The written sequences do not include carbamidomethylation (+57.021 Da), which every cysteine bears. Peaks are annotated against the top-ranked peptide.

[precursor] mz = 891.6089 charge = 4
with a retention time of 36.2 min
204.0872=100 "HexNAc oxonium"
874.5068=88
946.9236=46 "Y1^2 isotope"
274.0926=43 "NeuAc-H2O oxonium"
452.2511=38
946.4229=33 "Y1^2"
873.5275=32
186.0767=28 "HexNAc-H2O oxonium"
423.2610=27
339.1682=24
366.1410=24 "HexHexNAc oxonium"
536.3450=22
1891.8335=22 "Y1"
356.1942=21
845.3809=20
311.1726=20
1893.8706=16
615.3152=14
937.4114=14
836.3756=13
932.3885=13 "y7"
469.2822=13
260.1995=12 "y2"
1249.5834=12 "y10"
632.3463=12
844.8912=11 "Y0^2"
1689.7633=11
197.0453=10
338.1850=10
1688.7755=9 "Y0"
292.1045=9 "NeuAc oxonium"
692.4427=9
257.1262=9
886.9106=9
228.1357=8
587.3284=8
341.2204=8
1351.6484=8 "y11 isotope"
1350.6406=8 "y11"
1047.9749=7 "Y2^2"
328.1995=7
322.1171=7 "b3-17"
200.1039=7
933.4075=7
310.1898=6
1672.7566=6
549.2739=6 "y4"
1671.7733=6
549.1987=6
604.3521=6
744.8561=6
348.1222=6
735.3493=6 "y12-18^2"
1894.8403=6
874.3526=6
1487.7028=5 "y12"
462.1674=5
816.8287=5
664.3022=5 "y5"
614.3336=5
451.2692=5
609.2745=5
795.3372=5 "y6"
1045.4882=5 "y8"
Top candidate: SN[Glycan:HexNAc3Hex6NeuAc1]HTGFLHMDCEIK via the M+2 peak (good)
Elemental formula: C142H225N25O76S2; Theoretical neutral mass: 3560.3951 Da; Intensity explained: 43%; Cleavages seen: 9 of 13; Organism: Homo sapiens; Precursor neutral mass: 3562.406 Da (M+2 peak)

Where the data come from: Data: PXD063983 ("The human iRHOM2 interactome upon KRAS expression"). Sample from Homo sapiens. Experimental condition: material: cells (anti-HA immunoprecipitate); genotype: HA-iRhom2 wild type; treatment: GFP control; medium: DMEM high glucose with 10% FBS; extract: anti-HA pull-down, on-bead tryptic digest. The proteins had been digested by trypsin. Spectra from Q Exactive, fragmentation method HCD.